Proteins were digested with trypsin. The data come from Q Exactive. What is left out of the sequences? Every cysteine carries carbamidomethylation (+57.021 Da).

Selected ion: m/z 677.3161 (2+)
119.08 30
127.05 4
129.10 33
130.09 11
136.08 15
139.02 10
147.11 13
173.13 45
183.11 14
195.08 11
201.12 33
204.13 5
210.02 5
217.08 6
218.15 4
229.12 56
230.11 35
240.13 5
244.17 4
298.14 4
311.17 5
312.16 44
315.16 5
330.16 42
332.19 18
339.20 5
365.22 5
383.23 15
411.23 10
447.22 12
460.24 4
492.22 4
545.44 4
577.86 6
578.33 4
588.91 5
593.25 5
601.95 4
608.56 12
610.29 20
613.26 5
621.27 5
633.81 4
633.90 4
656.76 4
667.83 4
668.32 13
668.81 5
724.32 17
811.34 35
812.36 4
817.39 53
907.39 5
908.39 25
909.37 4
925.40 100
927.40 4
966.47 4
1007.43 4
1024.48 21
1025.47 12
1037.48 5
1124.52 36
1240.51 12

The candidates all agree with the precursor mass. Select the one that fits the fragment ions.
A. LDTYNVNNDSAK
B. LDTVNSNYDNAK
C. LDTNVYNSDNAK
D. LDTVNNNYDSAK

Answer: B

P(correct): 0.99
Fragment annotation: 925.40 [y8], 229.12 [b2], 312.16 [b3-H2O], 330.16 [b3], 201.12 [a2], 129.10 [y1-H2O], 908.39 [y8-NH3], 1024.48 [y9], 610.29 [y5], 332.19 [y3], 724.32 [y6], 136.08 [Imm-Y], 668.32 [precursor-H2O^2], 147.11 [y1], 447.22 [y4], 130.09 [y1-NH3], 411.23 [b4-H2O], 217.08 [internal DT], 315.16 [y3-NH3], 593.25 [y5-NH3], 668.81 [precursor-NH3^2], 907.39 [y8-H2O], 1007.43 [y9-NH3], 218.15 [y2]